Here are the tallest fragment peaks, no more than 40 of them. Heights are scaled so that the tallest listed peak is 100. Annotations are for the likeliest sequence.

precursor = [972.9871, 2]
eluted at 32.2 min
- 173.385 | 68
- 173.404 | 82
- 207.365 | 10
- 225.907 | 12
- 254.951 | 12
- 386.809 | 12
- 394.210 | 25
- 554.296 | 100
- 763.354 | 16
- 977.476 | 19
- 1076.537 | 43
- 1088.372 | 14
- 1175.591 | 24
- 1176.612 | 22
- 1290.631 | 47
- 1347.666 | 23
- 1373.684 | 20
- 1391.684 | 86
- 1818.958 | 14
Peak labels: internal-PPAQ 394.210, y6 554.296, b8 977.476, b9 1076.537, b10 1175.591, b11 1290.631, b12-H2O 1373.684, b12 1391.684
ID: ESQRFDTIVVDTPPAQAA [90%]
Mods: none; Elemental formula: C84H133N23O30; Monoisotopic mass: 1943.9589 Da; Matched intensity: 56%; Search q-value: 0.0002; Source protein: Arsenical pump-driving ATPase (arsA2, A0A0D8FV08); Measured neutral mass: 1943.960 Da; Peptide ends: one end was not made by the enzyme; Stretches of unproven order: E1-I8, P13-A18

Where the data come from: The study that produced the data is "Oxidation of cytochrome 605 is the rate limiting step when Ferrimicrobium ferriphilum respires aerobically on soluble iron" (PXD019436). The sample is from Ferrimicrobium acidiphilum DSM 19497. Sample conditions: run type: fraction series; strain: DSM 19497; material: cells; fraction: basic reverse phase fraction 06. Digestion: trypsin. MS instrument: Orbitrap Fusion | fragmentation: HCD.